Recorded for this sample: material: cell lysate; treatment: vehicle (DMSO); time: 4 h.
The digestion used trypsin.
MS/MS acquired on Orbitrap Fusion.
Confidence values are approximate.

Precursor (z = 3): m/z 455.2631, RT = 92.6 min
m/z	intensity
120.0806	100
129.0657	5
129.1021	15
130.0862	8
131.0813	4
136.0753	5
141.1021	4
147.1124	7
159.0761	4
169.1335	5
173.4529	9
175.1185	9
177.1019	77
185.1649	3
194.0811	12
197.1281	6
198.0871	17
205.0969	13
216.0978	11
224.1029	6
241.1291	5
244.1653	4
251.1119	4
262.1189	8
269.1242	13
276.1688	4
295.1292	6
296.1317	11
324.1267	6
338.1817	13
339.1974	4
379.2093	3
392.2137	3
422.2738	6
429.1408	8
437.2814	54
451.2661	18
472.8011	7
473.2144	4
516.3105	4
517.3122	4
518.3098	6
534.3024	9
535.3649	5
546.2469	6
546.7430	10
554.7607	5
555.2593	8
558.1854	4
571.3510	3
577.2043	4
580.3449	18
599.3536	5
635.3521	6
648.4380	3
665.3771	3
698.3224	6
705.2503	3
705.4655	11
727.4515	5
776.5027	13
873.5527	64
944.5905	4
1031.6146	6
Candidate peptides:
* GFGASAPAGLLFKK (prob. 99%)
Chemical formula: C65H102N16O16
Calculated monoisotopic mass: 1362.7660 Da
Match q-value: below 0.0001
Taxon: Enterocloster hominis
Measured neutral mass: 1362.767 Da
Order not fixed by the main ion series: G1-F2, F12-K13
Peak labels:
| m/z | ion |
|---|---|
| 120.0806 | immonium F |
| 129.0657 | int. GA |
| 129.1021 | y1-H2O |
| 130.0862 | y1-NH3 |
| 131.0813 | int. AS-CO |
| 147.1124 | y1 |
| 159.0761 | int. AS |
| 177.1019 | a2 |
| 198.0871 | int. GAS-H2O |
| 205.0969 | b2 |
| 216.0978 | int. GAS |
| 262.1189 | b3 |
| 276.1688 | int. FK |
| 422.2738 | y3 |
| 437.2814 | y8++ |
| 472.8011 | y9++ |
| 473.2144 | b6-H2O |
| 516.3105 | y10++ |
| 535.3649 | y4 |
| 580.3449 | y12++ |
| 599.3536 | int. PAGLLF |
| 648.4380 | y5 |
| 698.3224 | b9-H2O |
| 705.4655 | y6 |
| 776.5027 | y7 |
| 873.5527 | y8 |
| 944.5905 | y9 |
| 1031.6146 | y10 |